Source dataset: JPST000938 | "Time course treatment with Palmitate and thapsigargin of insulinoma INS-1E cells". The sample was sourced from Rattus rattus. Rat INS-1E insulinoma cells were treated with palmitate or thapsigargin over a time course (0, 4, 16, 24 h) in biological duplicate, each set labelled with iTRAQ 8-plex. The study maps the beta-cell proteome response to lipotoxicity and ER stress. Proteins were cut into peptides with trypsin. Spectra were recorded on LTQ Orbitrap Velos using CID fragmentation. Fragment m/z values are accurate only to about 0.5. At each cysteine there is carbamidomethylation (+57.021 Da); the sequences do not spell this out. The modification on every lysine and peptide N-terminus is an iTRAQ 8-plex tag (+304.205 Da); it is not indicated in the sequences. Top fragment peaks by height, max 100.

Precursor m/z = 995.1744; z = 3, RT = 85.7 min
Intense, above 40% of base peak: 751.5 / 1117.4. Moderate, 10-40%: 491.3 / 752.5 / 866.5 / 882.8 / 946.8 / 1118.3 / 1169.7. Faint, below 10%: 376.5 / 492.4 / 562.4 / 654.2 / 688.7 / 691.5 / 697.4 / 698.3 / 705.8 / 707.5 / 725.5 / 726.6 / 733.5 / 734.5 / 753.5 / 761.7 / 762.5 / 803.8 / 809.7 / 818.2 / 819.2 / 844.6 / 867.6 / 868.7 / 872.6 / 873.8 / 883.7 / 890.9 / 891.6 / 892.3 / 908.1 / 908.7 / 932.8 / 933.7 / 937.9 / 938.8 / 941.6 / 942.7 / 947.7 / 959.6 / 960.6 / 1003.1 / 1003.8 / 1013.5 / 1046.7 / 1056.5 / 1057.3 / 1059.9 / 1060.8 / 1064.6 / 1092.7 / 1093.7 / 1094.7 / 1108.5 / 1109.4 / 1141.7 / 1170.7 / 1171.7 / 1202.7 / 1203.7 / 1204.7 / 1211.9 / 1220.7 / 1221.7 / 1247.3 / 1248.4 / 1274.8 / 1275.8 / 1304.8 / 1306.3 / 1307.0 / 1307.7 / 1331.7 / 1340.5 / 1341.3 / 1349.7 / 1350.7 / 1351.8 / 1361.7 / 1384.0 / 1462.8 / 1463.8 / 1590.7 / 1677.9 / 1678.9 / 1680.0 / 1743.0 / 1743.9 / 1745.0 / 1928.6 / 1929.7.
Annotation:
mz,ion
751.5,y7
866.5,y8
1092.7,y10
1220.7,y11
1349.7,y12
1462.8,y13
1677.9,y15
1247.3,y22++
1304.8,y23++
491.3,b2
562.4,b3
725.5,b4
872.6,b5
959.6,b6
1169.7,b8
761.7,b11++
818.2,b12++
882.8,b13++
946.8,b14++
1003.1,b15++
1059.9,b16++
1117.4,b17++
733.5,y7-H2O
1203.7,y11-NH3
1331.7,y12-H2O
941.6,b6-H2O
492.4,b2 M+1
726.6,b4 M+1
752.5,y7 M+1
867.6,y8 M+1
942.7,b6-H2O M+1
960.6,b6 M+1
1093.7,y10 M+1
1170.7,b8 M+1
1204.7,y11-NH3 M+1
1221.7,y11 M+1
1350.7,y12 M+1
1463.8,y13 M+1
1678.9,y15 M+1
Interpretation: ADAYFSPIHSQLEQLLDPSSFTGR (0.99)
Modified residues: only the fixed ones
Calculated mass: 2982.5030 Da
Error: -0.5 ppm
Intensity explained: 72%
Cleavages seen: 15 of 23
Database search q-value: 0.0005
Neutral mass: 2982.501 Da
Order not fixed by the main ion series: P7-I8, S10-Q11, P18-R24